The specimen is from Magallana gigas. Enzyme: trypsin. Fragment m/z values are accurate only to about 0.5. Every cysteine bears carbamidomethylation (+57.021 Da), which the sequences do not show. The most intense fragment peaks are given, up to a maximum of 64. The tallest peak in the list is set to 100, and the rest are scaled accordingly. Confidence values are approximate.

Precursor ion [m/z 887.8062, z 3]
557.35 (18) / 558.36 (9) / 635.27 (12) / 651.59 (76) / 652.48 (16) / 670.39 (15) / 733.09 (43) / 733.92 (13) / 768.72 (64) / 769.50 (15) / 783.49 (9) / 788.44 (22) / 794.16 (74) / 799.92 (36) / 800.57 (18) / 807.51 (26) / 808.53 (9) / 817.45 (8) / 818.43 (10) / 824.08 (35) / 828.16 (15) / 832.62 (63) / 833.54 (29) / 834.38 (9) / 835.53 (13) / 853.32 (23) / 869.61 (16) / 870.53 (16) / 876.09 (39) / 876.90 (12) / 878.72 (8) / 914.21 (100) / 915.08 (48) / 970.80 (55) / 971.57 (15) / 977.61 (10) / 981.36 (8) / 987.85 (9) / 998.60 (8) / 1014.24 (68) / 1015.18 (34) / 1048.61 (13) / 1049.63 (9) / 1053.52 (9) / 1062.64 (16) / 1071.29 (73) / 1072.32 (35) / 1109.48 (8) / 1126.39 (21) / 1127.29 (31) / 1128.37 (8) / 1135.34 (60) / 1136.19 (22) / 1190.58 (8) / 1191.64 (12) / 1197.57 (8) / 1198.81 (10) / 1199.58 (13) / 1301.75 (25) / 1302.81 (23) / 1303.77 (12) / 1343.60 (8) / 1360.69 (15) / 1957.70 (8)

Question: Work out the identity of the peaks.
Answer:
557.35: y5
670.39: y6 +L
977.61: y9 +AVH
1048.61: y10 +A
1301.75: y13 +PGV
651.59: y13^2
733.09: y14^2 +Y
768.72: y15^2 +A
832.62: y16^2 +Q
914.21: y17^2 +Y
970.80: y18^2 +L
1014.24: y19^2 +S
1071.29: y20^2 +N
1135.34: y21^2 +Q
799.92: y22^3 +Q
635.27: b5
835.53: b7 +SL
998.60: b8 +Y
1126.39: b9 +Q
1197.57: b10 +A
1360.69: b11 +Y
878.72: b16^2
1053.52: b19^2 +VHL
817.45: b7-18
818.43: b7-17
981.36: b8-17
1109.48: b9-17
1343.60: b11-17
869.61: b16-18^2
807.51: y7 or b14^2
1199.58: y22^2 or b22-18^2
1049.63: y10 iso1
1302.81: y13 iso1

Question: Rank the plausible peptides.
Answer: YTQQNSLYQAYPGVAAVHLPLTVK
Estimated probability: 0.99

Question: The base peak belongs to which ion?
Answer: The m/z 914.21 peak is y17^2, meaning the last 17 residues (YQAYPGVAAVHLPLTVK), charge 2+.

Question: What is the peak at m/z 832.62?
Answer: That's y16^2 at m/z 832.62, in other words the last 16 residues (QAYPGVAAVHLPLTVK), charge 2+.